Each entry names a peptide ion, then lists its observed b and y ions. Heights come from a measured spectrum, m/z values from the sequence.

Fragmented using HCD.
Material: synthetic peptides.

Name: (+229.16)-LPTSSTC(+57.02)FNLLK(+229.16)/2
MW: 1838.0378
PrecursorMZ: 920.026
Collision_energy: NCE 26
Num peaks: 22
343.254 100 b1
376.276 26 y1
440.307 2 b2
489.360 12 y2
541.355 4 b3
602.444 5 y3
628.387 4 b4
715.419 3 b5
716.487 5 y4
748.903 31 y11^2
816.466 3 b6
863.555 5 y5
976.497 3 b7
1023.586 5 y6
1123.566 3 b8
1124.634 4 y7
1211.666 4 y8
1237.608 4 b9
1298.698 4 y9
1350.693 5 b10
1463.777 8 b11
1496.798 57 y11

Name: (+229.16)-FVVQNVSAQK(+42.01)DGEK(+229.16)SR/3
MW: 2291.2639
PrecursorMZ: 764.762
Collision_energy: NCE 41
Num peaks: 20
175.119 23 y1
262.151 8 y2
310.208 9 y3^2
377.239 91 b1
403.240 63 y5^2
460.754 3 y6^2
476.307 100 b2
575.375 71 b3
609.836 5 y8^2
619.409 12 y3
688.870 5 y10^2
703.434 55 b4
805.473 60 y5
817.477 49 b5
916.545 7 b6
920.500 13 y6
1003.577 9 b7
1090.605 9 y7
1289.701 6 y9
1376.733 15 y10

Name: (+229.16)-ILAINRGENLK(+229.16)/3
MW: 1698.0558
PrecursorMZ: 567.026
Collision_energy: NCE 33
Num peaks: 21
302.205 3 y3^2
343.254 57 b1
376.276 79 y1
455.805 53 b6^2
456.338 18 b2
473.288 5 y6^2
484.316 4 b7^2
489.360 26 y2
527.375 46 b3
530.309 7 y7^2
548.837 42 b8^2
586.851 15 y8^2
603.403 47 y3
605.859 16 b9^2
622.370 39 y9^2
640.460 30 b4
662.401 9 b10^2
678.912 100 y10^2
732.445 7 y4
754.502 10 b5
789.467 28 y5

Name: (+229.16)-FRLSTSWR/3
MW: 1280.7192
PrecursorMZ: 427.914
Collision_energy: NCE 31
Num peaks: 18
175.119 100 y1
224.619 4 y3^2
267.173 64 b2^2
275.143 4 y4^2
318.659 2 y5^2
323.716 5 b3^2
361.198 24 y2
367.232 3 b4^2
377.239 25 b1
417.755 8 b5^2
448.230 73 y3
453.251 8 y7^2
461.271 76 b6^2
549.278 75 y4
554.311 48 b7^2
636.310 92 y5
749.394 42 y6
921.536 20 b6